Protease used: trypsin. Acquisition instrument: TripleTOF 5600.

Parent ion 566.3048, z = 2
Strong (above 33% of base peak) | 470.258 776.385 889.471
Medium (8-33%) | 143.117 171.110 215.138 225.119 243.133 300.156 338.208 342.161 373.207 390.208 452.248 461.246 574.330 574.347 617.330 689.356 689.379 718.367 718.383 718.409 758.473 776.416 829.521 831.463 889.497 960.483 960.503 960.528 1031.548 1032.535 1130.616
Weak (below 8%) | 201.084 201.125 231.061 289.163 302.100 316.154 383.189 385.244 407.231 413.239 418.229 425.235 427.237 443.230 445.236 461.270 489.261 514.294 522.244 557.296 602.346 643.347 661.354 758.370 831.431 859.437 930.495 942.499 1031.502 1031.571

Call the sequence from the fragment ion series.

In neutral form, the 2+ precursor at m/z 566.3048 has a mass of 1130.595 Da.

From the C-terminus, the y series, with water plus one proton (19.018) as its origin:
y2 289.163: +270.145 = a gap that may be N + R (this step gives no order)
y3 390.208: +101.045 = T
y4 461.246: +71.038 = A
y5 574.330: +113.084 = L/I
y6 689.356: +115.026 = D
y7 776.385: +87.029 = S
y8 889.471: +113.086 = L/I
Mass difference, last y ion to MH+: 242.13 = a gap that may be E + L/I, or K + N (this step gives no order)

What the steps support is <242.13>LSDLAT<270.145>; they leave the rest open. L = Leu or Ile.

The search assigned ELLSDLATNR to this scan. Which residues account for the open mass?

242.13: EL, 242.127 by calculation
270.145: NR, 270.144 by calculation
Peptide mass: 1130.593 Da (calculated).

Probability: 99%
What each peak is:
215.138 → a2
243.133 → b2
289.163 → y2
300.156 → int(DLA)
338.208 → b3-H2O
390.208 → y3
425.235 → b4-H2O
443.230 → y4-H2O
445.236 → y8++
461.246 → y4
557.296 → precursor-H2O++
574.330 → y5
689.356 → y6
758.370 → y7-H2O
776.385 → y7
889.471 → y8